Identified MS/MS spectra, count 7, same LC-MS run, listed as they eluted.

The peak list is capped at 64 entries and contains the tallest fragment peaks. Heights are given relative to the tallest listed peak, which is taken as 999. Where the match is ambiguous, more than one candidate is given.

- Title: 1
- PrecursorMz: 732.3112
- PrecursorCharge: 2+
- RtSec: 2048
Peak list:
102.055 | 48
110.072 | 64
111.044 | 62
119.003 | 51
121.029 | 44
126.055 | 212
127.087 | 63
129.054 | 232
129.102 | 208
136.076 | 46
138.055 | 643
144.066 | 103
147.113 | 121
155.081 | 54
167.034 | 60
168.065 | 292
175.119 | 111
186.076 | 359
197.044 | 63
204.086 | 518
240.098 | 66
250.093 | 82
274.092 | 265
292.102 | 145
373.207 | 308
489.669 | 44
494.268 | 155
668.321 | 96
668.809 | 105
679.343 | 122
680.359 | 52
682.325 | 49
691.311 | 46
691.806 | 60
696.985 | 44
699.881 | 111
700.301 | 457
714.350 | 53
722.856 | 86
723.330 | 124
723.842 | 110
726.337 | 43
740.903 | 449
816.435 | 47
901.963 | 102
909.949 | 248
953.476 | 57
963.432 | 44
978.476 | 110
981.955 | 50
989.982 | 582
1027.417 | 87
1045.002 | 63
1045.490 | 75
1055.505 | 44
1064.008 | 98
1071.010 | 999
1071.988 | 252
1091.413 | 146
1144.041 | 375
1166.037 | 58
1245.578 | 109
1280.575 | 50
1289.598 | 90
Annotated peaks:
immonium E	102.055
immonium H	110.072
y1-H2O	129.102
y1	147.113
y3	373.207
b8^2	489.669
y8	953.476
b9-CH4SO	1027.417
b9	1091.413
Peptide call: M(ox)M(ox)DTHDTNLPEK
ID confidence: strong, 90%

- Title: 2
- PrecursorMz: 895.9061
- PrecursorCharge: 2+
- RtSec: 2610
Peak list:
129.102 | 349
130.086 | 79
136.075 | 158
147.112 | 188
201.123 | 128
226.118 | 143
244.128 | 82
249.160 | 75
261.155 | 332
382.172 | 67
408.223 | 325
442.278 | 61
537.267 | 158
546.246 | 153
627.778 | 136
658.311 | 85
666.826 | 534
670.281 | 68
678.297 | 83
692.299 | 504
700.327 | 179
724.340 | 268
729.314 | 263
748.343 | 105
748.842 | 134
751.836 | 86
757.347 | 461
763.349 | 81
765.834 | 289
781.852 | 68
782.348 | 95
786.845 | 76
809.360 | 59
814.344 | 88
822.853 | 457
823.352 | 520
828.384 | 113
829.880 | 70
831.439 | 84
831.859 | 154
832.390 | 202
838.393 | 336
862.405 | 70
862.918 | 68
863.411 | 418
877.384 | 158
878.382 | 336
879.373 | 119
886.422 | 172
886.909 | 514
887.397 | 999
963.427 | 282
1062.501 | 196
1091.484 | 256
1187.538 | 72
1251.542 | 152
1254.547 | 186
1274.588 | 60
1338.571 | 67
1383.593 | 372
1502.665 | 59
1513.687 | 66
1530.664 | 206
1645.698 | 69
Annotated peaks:
y1-H2O	129.102
y1-NH3	130.086
immonium Y	136.075
y1	147.112
a2	201.123
y2-NH3	244.128
y2	261.155
y3	408.223
y4	537.267
b9^2	546.246
b10^2	627.778
y10-NH3^2	658.311
y10^2	666.826
b11^2	692.299
y5	700.327
y11^2	724.340
b6	729.314
b12^2	765.834
y12^2	781.852
y12^2 13C	782.348
b13-NH3^2	814.344
b13^2	822.853
b13^2 13C	823.352
y6	828.384
y13-NH3^2	829.880
y13^2	838.393
precursor-H2O^2	886.909
precursor-NH3^2	887.397
b8	963.427
y8	1062.501
b9	1091.484
b10	1254.547
b11	1383.593
a12	1502.665
b12	1530.664
Peptide call: DLDDNRPHQYEFNK
ID confidence: very strong, 99%

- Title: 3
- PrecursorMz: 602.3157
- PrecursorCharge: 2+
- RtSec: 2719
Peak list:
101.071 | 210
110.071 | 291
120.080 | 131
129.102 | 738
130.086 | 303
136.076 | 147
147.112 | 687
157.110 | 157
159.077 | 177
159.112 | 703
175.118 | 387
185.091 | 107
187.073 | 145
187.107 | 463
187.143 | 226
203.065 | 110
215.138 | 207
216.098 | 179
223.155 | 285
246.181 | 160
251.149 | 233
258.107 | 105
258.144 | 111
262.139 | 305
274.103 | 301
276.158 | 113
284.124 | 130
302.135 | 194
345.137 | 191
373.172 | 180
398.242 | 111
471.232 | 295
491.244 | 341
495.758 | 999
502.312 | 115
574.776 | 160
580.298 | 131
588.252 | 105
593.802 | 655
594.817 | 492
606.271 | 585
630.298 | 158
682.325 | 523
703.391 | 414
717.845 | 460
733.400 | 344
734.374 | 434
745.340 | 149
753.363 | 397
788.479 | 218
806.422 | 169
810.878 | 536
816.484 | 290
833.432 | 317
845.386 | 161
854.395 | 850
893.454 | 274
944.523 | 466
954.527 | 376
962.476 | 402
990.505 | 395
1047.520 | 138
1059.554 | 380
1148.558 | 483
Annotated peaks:
immonium Q	101.071
y1-H2O	157.110
y1	175.118
b4	471.232
precursor-NH3^2	593.802
y6	733.400
y9	1047.520
Peptide call: RQADGWTLTR
ID confidence: strong, 90%
Probable co-eluting peptide: VSDAASQWEVKDGSAEK, charge 3, m/z 602.95; its peaks: y1 147.112, b2 187.107, y2 276.158, b3 302.135, b4 373.172, y5 491.244, y6 606.271, y8 833.432, y9 962.476, y10 1148.558

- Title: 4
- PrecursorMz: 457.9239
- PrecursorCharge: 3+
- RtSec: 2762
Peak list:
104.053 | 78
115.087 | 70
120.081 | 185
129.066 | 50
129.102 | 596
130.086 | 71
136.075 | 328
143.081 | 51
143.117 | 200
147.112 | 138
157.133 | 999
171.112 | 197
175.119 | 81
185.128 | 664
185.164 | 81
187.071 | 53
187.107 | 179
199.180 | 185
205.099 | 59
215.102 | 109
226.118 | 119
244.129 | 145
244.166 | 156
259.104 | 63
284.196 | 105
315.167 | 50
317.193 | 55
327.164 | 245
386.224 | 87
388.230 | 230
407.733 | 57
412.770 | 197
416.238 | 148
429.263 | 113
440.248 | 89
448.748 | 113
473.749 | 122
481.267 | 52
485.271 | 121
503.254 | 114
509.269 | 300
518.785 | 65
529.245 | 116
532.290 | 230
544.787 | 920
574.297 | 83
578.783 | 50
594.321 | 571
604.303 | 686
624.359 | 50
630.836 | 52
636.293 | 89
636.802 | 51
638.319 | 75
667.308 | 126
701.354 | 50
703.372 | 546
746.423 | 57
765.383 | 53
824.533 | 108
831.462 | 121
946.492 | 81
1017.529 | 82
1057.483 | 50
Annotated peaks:
int(AA-CO)	115.087
int(AA)	143.081
int(VA-CO)	143.117
a2	157.133
int(VA)	171.112
y1	175.119
b2	185.128
int(AD)	187.071
int(DK)	244.129
b3	284.196
int(ADK)	315.167
y3	317.193
y4	388.230
y8^2	416.238
y9^2	473.749
y5	503.254
y10^2	509.269
y11^2	544.787
y12^2	594.321
y6	604.303
y7	703.372
y8	831.462
y9	946.492
y10	1017.529
Peptide call: ALVAADKVTDAAAR
ID confidence: very strong, 99%

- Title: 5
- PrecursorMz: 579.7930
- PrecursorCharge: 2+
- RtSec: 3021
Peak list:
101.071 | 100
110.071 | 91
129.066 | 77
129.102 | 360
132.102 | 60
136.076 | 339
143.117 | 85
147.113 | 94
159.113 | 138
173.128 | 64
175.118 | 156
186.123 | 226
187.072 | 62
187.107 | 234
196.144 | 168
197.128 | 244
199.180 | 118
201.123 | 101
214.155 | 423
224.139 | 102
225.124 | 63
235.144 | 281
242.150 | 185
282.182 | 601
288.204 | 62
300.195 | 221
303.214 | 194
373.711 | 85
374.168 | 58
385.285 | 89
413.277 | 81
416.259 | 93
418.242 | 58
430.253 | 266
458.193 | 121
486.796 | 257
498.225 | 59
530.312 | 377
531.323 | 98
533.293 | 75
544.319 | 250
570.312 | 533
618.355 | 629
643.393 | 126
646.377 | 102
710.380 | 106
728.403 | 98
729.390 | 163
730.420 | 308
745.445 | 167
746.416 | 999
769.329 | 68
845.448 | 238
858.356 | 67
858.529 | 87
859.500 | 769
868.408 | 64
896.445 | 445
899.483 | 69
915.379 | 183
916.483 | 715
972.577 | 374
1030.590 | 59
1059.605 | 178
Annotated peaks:
immonium Y	136.076
y1	175.118
a2	235.144
y6	710.380
y8	896.445
Peptide call: VYGETIYGTR
ID confidence: strong, 90%
Probable co-eluting peptide: VSIIQSIDRK, charge 2, m/z 579.84; its peaks: y1 147.113, b2 187.107, y2 303.214, b4 413.277, y3 418.242, y4 531.323, y5 618.355, y6 746.416, y7 859.500, y8 972.577

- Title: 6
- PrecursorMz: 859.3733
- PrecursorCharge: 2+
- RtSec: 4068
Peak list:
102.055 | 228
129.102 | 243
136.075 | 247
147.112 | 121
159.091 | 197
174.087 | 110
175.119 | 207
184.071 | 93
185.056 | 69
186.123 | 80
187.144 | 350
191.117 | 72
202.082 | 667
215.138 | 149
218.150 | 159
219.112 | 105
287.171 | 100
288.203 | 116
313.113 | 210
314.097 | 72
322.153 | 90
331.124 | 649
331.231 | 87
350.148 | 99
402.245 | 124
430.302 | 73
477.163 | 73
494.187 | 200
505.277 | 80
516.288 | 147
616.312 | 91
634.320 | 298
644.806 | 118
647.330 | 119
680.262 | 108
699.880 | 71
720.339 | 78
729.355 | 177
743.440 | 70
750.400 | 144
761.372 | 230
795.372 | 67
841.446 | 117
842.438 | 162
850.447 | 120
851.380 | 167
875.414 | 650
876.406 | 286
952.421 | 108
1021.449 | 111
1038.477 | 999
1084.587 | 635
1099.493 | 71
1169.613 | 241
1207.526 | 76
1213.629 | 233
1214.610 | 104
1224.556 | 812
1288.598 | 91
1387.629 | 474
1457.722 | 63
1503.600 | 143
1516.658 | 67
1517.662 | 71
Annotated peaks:
immonium E	102.055
immonium Y	136.075
immonium W	159.091
a2	174.087
y1	175.119
b2-H2O	184.071
b2-NH3	185.056
b2	202.082
y2	288.203
b3-H2O	313.113
b3-NH3	314.097
int(YW-CO)	322.153
b3	331.124
int(YW)	350.148
y3	402.245
b4-NH3	477.163
b4	494.187
y4	516.288
y5	647.330
b5	680.262
y6	761.372
y7	875.414
y8-NH3	1021.449
y8	1038.477
y9-NH3	1207.526
y9	1224.556
y10	1387.629
y11	1516.658
y11 13C	1517.662
Peptide call: NSEYWYNNMNNIR
ID confidence: very strong, 99%
Probable co-eluting peptide: AFTGKEPEEALDVIAK, charge 2, m/z 859.46; its peaks: y1 147.112, y2 218.150, b2 219.112, y3 331.231, y4 430.302, b5 505.277, b6 634.320, y10 1084.587, y11 1213.629, b12 1288.598

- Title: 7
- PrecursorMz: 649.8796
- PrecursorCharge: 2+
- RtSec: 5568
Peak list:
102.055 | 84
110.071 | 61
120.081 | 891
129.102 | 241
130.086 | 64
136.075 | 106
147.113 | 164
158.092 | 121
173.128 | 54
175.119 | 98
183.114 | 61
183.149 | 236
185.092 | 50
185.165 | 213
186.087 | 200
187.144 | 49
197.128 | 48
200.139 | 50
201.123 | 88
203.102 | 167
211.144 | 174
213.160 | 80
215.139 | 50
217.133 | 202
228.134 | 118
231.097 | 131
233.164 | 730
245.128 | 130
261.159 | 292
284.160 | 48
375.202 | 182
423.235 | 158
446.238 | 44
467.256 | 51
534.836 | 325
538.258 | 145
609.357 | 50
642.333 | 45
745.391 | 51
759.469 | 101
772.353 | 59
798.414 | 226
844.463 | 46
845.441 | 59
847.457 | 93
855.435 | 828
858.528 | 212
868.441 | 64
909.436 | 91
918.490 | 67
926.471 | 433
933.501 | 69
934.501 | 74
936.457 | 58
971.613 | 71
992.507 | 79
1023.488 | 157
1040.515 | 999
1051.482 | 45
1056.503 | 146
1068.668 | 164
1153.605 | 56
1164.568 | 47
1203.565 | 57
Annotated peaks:
immonium E	102.055
y1-H2O	129.102
y1-NH3	130.086
y1	147.113
a2	203.102
b2	231.097
y10^2	534.836
y8	858.528
y9	971.613
y10	1068.668
Peptide call: TEPLVDLAVLTK
ID confidence: strong, 90%
Probable co-eluting peptide: FLNAGFIDTFR, charge 2, m/z 650.84; its peaks: y1 175.119, b2 261.159, b3 375.202, y3 423.235, b4 446.238, y4 538.258, y6 798.414, y7 855.435, y8 926.471, y9 1040.515, y10 1153.605

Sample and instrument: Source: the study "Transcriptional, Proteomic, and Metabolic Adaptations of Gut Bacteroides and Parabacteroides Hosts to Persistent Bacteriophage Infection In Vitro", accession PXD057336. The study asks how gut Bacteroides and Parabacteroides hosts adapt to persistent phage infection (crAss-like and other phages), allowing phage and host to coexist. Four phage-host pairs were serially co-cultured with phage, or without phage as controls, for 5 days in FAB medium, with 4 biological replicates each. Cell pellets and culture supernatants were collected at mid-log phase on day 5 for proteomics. The digest was prepared with trypsin. Spectra from Orbitrap Exploris 480, fragmentation method HCD.